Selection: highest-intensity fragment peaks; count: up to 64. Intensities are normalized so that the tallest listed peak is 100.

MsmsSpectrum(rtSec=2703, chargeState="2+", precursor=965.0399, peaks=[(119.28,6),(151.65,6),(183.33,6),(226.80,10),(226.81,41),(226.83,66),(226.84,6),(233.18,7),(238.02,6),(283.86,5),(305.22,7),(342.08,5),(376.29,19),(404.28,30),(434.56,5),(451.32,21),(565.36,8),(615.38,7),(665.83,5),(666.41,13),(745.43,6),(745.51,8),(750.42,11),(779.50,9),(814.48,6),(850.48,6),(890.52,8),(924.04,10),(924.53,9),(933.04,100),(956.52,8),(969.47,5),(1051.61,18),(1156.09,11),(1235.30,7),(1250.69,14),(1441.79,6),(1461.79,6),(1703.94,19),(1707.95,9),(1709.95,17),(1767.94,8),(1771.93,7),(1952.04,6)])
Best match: [TMTpro]-VM[Oxidation]QAQGSQLTNK[TMTpro] - 99%
Modifications: a TMTpro tag on the N-terminus, oxidation on M2 and a TMTpro tag on K12 | Molecular formula: C69[13C]14H143N19[15N]4O26S | Matched intensity: 48% | Backbone bonds with an ion: 8 of 11 | Order taken from the database: M2-Q3, G6-Q8
Fragment ions: whole tag = 305.22 | a1 = 376.29 | b1 = 404.28 | y1 = 451.32 | y2 = 565.36 | b3-CH4SO = 615.38 | y3 = 666.41 | b4 = 750.42 | y4 = 779.50 | b5-CH4SO = 814.48 | y5-NH3 = 890.52 | parent-CH4SO++ = 933.04 | parent-NH3++ = 956.52 | y7 = 1051.61 | y9 = 1250.69 | y11-CH4SO = 1461.79

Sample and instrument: Enzyme: trypsin. MS/MS acquired on Orbitrap Fusion Lumos.